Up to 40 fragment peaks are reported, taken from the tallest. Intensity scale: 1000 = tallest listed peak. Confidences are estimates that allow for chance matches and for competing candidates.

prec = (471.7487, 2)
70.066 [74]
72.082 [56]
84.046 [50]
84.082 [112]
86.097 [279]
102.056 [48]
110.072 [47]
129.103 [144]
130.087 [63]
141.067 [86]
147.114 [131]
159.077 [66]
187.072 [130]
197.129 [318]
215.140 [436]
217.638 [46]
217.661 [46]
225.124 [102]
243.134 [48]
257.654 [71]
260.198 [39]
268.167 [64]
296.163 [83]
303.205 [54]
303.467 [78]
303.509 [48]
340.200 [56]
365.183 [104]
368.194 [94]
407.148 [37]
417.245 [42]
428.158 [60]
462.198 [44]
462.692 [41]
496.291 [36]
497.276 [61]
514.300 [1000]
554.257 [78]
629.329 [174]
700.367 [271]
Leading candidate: ELADPNGVK [confident, 99%]
Mods: none
Chemical formula: C40H67N11O15
Theoretical neutral mass: 941.4818 Da
Precursor mass error: +1.1 ppm
Explained intensity: 75%
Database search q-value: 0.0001
Protein: Glutamate--cysteine ligase (Gclc, Q9W3K5)
Protein's organism: Drosophila melanogaster
Measured neutral mass: 941.483 Da
Labelled peaks:
m/z 514.300: y5
m/z 215.140: a2
m/z 86.097: immonium L/I
m/z 700.367: y7
m/z 629.329: y6
m/z 129.103: y1-H2O
m/z 147.114: y1
m/z 187.072: int AD
m/z 84.082: immonium K-NH3
m/z 225.124: b2-H2O
m/z 368.194: int PNGV
m/z 296.163: b3-H2O
m/z 70.066: immonium P
m/z 257.654: y5^2+
m/z 159.077: int AD-CO
m/z 130.087: y1-NH3
m/z 497.276: y5-NH3
m/z 72.082: immonium V
m/z 303.205: y3
m/z 84.046: immonium E-H2O
m/z 243.134: b2
m/z 102.056: a1
m/z 417.245: y4

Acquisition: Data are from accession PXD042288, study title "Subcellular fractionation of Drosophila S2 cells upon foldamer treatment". organism=Drosophila melanogaster. Experimental condition: material: cultured cells; medium: Schneider's Drosophila medium; time: 48 h. Proteins were cut into peptides with trypsin. Which instrument and fragmentation? Q Exactive HF and HCD.